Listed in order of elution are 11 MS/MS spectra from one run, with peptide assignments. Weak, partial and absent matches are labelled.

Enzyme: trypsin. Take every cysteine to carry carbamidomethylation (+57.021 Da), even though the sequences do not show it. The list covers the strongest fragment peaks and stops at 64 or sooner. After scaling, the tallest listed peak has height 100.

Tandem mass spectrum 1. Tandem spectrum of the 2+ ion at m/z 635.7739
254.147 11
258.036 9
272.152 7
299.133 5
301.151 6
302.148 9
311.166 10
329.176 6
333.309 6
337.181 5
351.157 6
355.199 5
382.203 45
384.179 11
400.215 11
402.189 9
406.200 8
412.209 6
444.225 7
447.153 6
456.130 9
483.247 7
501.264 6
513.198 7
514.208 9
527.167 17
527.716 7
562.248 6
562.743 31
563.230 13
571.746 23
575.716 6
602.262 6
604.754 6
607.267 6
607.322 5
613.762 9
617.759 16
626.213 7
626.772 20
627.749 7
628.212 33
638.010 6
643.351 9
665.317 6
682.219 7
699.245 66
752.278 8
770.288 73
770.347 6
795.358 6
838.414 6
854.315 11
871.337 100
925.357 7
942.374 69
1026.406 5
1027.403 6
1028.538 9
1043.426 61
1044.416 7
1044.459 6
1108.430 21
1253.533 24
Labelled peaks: 456.130 (y4) | 527.167 (y5 +A) | 628.212 (y6 +T) | 699.245 (y7 +A) | 770.288 (y8 +A) | 871.337 (y9 +T) | 942.374 (y10 +A) | 1043.426 (y11 +T) | 329.176 (b4) | 400.215 (b5 +A) | 501.264 (b6 +T) | 682.219 (y7-NH3) | 752.278 (y8-H2O) | 854.315 (y9-NH3) | 925.357 (y10-NH3) | 1026.406 (y11-NH3) | 311.166 (b4-H2O) | 382.203 (b5-H2O) | 483.247 (b6-H2O) | 626.772 (parent-H2O 2+) | 301.151 (ATAG internal) | 1027.403 (y11-NH3 isotope)
Best hit: GAVTATAATAGDNE plus a sodium ion in place of a proton (+21.982 Da), site not determined, 90%

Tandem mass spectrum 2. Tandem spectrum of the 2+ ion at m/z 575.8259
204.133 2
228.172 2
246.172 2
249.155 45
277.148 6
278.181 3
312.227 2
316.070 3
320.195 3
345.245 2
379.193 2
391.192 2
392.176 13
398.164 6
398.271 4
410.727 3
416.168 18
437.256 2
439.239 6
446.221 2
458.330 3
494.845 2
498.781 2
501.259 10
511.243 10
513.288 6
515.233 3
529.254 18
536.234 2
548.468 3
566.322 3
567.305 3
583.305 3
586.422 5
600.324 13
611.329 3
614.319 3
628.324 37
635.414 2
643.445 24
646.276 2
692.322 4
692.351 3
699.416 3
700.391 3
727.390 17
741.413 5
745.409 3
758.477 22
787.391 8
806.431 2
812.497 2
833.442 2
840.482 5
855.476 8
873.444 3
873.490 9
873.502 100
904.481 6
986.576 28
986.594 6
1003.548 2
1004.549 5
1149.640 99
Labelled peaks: 345.245 (y3 +VVK) | 458.330 (y4 +L) | 586.422 (y5 +K) | 643.445 (y6 +G) | 758.477 (y7 +D) | 873.502 (y8 +D) | 437.256 (y8 2+) | 986.594 (y9 +I) | 392.176 (b3 +YID) | 692.322 (b6 +DGK) | 904.481 (b8 +LV) | 1003.548 (b9 +V) | 228.172 (y2-H2O) | 855.476 (y8-H2O) | 787.391 (b7-H2O) | 249.155 (a2) | 566.322 (parent-H2O 2+) | 1149.640 (parent) | 312.227 (LVV internal) | 1004.549 (b9 isotope)
Best hit: YIDDGKLVVK picked at isotope +1, 99%

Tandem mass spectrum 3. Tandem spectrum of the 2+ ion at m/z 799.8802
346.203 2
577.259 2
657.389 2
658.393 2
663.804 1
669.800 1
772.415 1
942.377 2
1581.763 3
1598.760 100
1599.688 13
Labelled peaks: 346.203 (y4) | 657.389 (y7 +TPI) | 772.415 (y8 +D) | 577.259 (b5) | 942.377 (b8 +SYD) | 1598.760 (parent)
Best hit: KAFDDSYDTPIAAGK, 90%

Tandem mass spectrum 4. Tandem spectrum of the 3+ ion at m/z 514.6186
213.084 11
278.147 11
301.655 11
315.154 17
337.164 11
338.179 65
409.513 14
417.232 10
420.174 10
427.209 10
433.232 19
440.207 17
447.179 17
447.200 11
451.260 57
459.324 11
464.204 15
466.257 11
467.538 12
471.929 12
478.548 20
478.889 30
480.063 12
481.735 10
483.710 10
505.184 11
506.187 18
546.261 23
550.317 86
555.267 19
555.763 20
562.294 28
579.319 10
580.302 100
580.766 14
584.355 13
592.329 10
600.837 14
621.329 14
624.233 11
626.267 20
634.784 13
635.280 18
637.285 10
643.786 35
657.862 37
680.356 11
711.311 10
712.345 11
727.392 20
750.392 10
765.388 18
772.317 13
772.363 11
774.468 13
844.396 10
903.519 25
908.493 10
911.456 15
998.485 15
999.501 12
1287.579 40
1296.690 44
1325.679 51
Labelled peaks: 459.324 (y4) | 774.468 (y7 +TVD) | 903.519 (y8 +E) | 550.317 (y10 2+ +PV) | 600.837 (y11 2+ +T) | 657.862 (y12 2+ +N) | 592.329 (y11-NH3 2+) | 1296.690 (y12-H2O) | 727.392 (y14-NH3 2+) | 621.329 (b7-H2O)
Best hit: AGVNTPVETVDAIKK, 90%

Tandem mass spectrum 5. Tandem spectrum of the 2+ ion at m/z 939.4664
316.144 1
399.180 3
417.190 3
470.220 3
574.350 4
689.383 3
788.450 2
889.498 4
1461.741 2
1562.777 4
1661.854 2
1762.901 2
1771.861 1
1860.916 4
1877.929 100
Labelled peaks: 574.350 (y5) | 689.383 (y6 +D) | 788.450 (y7 +V) | 889.498 (y8 +T) | 1461.741 (y14) | 1562.777 (y15 +T) | 1661.854 (y16 +V) | 1762.901 (y17 +T) | 470.220 (b5-H2O) | 1877.929 (parent)
Best hit: DTVTAGEDSITVDGKEIK, 90%

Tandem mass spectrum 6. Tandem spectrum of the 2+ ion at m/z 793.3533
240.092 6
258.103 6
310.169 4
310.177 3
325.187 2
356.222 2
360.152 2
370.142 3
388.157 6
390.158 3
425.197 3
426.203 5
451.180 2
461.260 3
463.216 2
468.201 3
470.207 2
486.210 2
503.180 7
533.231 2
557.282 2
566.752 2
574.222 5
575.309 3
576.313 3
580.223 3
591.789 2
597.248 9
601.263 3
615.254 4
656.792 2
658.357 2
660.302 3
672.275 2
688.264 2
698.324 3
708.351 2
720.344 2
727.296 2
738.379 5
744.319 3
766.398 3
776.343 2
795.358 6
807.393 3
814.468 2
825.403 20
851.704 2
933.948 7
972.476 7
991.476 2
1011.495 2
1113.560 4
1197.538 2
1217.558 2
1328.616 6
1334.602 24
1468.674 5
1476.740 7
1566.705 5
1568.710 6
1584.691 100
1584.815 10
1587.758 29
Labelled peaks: 310.177 (y2 +YK) | 425.197 (y3 +D) | 766.398 (y6 +DLI) | 1011.495 (y8 +NM) | 1197.538 (y10 +DA) | 1334.602 (y11 +H) | 388.157 (b3 +SYH) | 503.180 (b4 +D) | 574.222 (b5 +A) | 688.264 (b6 +N) | 370.142 (b3-H2O) | 1584.691 (parent)
Best hit: SYHDANMDLIDYK picked at isotope +1, 85%

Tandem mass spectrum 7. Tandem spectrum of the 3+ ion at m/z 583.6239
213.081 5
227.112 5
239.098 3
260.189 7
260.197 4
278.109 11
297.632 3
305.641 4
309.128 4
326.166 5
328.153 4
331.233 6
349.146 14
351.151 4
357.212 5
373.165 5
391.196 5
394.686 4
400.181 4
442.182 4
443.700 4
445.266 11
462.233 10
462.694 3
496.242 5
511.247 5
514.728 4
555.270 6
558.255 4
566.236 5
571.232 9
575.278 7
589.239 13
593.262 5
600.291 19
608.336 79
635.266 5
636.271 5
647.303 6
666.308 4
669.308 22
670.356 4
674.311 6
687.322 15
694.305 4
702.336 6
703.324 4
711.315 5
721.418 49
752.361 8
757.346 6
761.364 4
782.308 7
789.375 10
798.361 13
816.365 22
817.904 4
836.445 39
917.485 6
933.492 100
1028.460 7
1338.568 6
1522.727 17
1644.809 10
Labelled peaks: 260.197 (y2 +IK) | 331.233 (y3 +A) | 445.266 (y4 +N) | 608.336 (y5 +Y) | 721.418 (y6 +I) | 836.445 (y7 +D) | 933.492 (y8 +P) | 575.278 (y10 2+ +SE) | 761.364 (y13 2+ +DKE) | 817.904 (y14 2+ +L) | 600.291 (b5) | 687.322 (b6 +S) | 816.365 (b7 +E) | 1028.460 (b9 +PD) | 514.728 (b9 2+) | 752.361 (y13-H2O 2+) | 669.308 (b6-H2O) | 798.361 (b7-H2O) | 400.181 (b7-NH3 2+) | 278.109 (YN internal) | 326.166 (PDI internal) | 349.146 (YNA internal) | 357.212 (LDK internal) | 391.196 (IYN internal) | 462.233 (IYNA internal) | 674.311 (PDIYNA internal)
Best hit: NLDKESEPDIYNAIK, 99%

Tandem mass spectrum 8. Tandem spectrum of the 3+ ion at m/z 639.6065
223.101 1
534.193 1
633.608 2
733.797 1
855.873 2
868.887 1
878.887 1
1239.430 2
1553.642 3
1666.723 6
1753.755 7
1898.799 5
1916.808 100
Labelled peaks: 733.797 (y13 2+) | 1553.642 (y14 +S) | 1666.723 (y15 +I) | 1753.755 (y16 +S) | 1239.430 (b11) | 633.608 (parent-H2O 3+) | 1916.808 (parent)
Best hit: YSISNTAEYGDYITGPK with a calcium ion in place of two protons (+37.947 Da) (unlocalised), 40%

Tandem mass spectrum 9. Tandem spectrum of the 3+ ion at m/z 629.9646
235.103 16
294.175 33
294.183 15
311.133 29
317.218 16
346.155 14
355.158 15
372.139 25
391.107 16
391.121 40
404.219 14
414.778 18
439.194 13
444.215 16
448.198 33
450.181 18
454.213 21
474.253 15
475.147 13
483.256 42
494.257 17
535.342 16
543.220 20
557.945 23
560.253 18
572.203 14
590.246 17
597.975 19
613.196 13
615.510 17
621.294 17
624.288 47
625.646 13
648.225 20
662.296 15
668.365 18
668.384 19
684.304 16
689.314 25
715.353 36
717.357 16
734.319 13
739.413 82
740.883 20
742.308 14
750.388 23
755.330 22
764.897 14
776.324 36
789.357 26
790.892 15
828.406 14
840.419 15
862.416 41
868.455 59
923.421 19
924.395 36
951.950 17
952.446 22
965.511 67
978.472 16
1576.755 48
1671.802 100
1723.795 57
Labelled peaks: 840.419 (y7) | 494.257 (y8 2+ +F) | 715.353 (y12 2+) | 1576.755 (y13 +M(+15.99)) | 1723.795 (y14 +F) | 862.416 (y14 2+)
Best hit: YFM(+15.99)NTNLFDHVNIDK picked at isotope +1, 30%

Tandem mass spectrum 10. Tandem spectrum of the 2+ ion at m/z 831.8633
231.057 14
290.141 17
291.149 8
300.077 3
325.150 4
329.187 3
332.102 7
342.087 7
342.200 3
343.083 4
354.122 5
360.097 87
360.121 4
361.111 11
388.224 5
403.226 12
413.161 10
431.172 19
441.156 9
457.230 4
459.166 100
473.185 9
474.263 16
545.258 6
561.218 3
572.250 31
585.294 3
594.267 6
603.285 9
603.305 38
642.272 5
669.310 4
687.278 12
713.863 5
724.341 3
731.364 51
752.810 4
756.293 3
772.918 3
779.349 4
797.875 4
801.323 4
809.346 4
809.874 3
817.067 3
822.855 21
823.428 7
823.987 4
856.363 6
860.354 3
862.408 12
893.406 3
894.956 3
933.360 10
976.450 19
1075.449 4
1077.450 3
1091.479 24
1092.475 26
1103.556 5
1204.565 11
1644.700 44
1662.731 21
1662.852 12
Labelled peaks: 290.141 (y2 +DR) | 403.226 (y3 +L) | 474.263 (y4 +A) | 603.305 (y5 +Q(+0.98)) | 731.364 (y6 +Q) | 862.408 (y7 +M) | 976.450 (y8 +N) | 1091.479 (y9 +D) | 1204.565 (y10 +I) | 231.057 (b2 +DD) | 360.097 (b3 +E) | 459.166 (b4 +V) | 572.250 (b5 +I) | 687.278 (b6 +D) | 801.323 (b7 +N) | 457.230 (y4-NH3) | 585.294 (y5-H2O) | 594.267 (y10-NH3 2+) | 342.087 (b3-H2O) | 441.156 (b4-H2O) | 332.102 (a3) | 431.172 (a4) | 822.855 (parent-H2O 2+) | 342.200 (EVI internal) | 1092.475 (y9 isotope)
Best hit: DDEVIDNMQQ(+0.98)ALDR, 98%

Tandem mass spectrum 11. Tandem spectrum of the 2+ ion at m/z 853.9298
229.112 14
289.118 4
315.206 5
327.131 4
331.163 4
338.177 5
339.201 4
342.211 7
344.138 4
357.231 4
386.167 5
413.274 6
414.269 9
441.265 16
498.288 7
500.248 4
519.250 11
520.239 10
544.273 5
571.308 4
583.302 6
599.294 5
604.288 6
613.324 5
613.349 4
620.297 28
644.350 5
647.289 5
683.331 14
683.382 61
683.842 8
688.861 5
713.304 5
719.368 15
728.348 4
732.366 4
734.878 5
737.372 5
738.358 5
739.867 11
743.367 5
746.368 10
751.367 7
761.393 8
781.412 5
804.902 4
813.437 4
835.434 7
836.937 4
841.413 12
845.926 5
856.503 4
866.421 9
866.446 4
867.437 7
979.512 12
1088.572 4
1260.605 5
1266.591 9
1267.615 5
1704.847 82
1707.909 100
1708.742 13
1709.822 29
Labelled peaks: 519.250 (y4) | 620.297 (y5 +T) | 719.368 (y6 +V) | 866.446 (y7 +F) | 979.512 (y8 +L) | 1266.591 (y11 +GDD) | 683.331 (y12 2+ +V) | 739.867 (y13 2+ +L) | 441.265 (b4) | 498.288 (b5 +G) | 613.324 (b6 +D) | 728.348 (b7 +D) | 413.274 (a4)
Best hit: VQ(+0.98)LVGDDLFVTNTER, 99%